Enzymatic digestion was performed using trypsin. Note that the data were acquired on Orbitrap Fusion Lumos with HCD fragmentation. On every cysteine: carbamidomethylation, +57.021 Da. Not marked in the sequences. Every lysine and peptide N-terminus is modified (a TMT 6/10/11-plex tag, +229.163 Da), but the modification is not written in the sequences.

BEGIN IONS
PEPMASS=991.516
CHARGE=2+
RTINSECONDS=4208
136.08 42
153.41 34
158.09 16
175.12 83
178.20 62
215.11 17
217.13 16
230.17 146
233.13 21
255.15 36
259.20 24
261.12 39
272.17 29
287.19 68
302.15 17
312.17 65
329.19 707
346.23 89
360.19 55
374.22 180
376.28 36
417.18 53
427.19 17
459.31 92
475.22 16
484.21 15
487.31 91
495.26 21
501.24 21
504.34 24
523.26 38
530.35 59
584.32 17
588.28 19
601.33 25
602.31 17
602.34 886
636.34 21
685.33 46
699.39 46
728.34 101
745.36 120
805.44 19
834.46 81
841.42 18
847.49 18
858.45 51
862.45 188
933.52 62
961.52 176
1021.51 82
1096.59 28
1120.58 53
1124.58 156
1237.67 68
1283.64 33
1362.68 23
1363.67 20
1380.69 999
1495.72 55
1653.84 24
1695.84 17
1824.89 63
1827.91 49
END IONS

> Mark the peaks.
175.12 -> y1 +R, 272.17 -> y2 +P, 329.19 -> y3 +G, 501.24 -> y5 +GN(deam), 745.36 -> y7 +PF, 858.45 -> y8 +L, 1021.51 -> y9 +Y, 1120.58 -> y10 +V, 1283.64 -> y11 +Y, 1380.69 -> y12 +P, 1495.72 -> y13 +D, 1695.84 -> y15 +SI, 287.19 -> b1 +G, 374.22 -> b2 +S, 487.31 -> b3 +I, 602.34 -> b4 +D, 699.39 -> b5 +P, 862.45 -> b6 +Y, 961.52 -> b7 +V, 1124.58 -> b8 +Y, 1237.67 -> b9 +L, 1653.84 -> b13, 158.09 -> y1-NH3, 255.15 -> y2-NH3, 312.17 -> y3-NH3, 427.19 -> y4-NH3, 484.21 -> y5-NH3, 728.34 -> y7-NH3, 841.42 -> y8-NH3, 1363.67 -> y12-NH3, 584.32 -> b4-H2O, 259.20 -> a1, 346.23 -> a2, 459.31 -> a3, 834.46 -> a6, 933.52 -> a7, 1096.59 -> a8, 233.13 -> int PY-CO, 261.12 -> int PY, 302.15 -> int PFG, 360.19 -> int PYV, 417.18 -> int PFGN(deam), 475.22 -> int DPYV, 523.26 -> int PYVY, 636.34 -> int PYVYL, 136.08 -> imm Y, 230.17 -> cleaved tag

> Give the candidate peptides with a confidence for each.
{"GSIDPYVYLPFGN(deam)GPR": "secure"}